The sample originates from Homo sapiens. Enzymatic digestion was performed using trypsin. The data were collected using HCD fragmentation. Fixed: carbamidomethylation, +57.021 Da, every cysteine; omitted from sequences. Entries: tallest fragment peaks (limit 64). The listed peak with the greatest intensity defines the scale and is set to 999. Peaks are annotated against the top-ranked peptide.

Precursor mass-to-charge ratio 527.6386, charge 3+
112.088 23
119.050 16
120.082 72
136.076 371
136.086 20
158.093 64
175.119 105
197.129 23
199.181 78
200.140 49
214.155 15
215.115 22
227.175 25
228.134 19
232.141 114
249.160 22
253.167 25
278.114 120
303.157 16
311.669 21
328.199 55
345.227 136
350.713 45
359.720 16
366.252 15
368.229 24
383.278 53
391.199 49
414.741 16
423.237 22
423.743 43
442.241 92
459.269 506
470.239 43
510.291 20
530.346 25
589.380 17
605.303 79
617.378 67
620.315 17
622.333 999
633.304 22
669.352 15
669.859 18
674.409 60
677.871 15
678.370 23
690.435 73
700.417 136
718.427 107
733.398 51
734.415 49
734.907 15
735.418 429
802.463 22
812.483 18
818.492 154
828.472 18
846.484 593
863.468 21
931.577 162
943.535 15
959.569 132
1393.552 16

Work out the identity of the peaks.
| m/z | ion |
|---|---|
| 112.088 | Imm-R-17 |
| 120.082 | Imm-F |
| 136.076 | Imm-Y |
| 158.093 | y(1)-17 |
| 175.119 | y(1) |
| 199.181 | a(2) |
| 200.140 | internal NL-28 |
| 215.115 | y(2)-17 |
| 227.175 | b(2) |
| 228.134 | internal NL |
| 232.141 | y(2) |
| 278.114 | internal YN |
| 303.157 | y(5)-17^2 |
| 311.669 | y(5)^2 |
| 328.199 | y(3)-17 |
| 345.227 | y(3) |
| 350.713 | b(6)-18^2 |
| 359.720 | b(6)^2 |
| 366.252 | b(3)-17 |
| 383.278 | b(3) |
| 391.199 | internal IYN |
| 414.741 | b(7)-18^2 |
| 423.743 | b(7)^2 |
| 442.241 | y(4)-17 |
| 459.269 | y(4) |
| 530.346 | b(4) |
| 589.380 | a(5) |
| 605.303 | y(5)-17 |
| 617.378 | b(5) |
| 622.333 | y(5) |
| 669.352 | y(11)-17^2 |
| 669.859 | y(11)-17^2 isotope |
| 677.871 | y(11)^2 |
| 678.370 | y(11)^2 isotope |
| 690.435 | a(6) |
| 700.417 | b(6)-18 |
| 718.427 | b(6) |
| 734.415 | y(12)^2 |
| 735.418 | y(6) |
| 818.492 | a(7) |
| 828.472 | b(7)-18 |
| 846.484 | b(7) |
| 863.468 | y(7) |
| 931.577 | a(8) |
| 959.569 | b(8) |

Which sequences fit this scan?
1) LLRFSTQIYNLGR: secure, 99%

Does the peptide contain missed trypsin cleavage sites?
1, located after R3.

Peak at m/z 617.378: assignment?
The peak at m/z 617.378 is assigned to b(5), which represents the first 5 residues (LLRFS), charge 1+.

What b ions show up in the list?
b2, b3, b4, b5, b6, b7 and b8.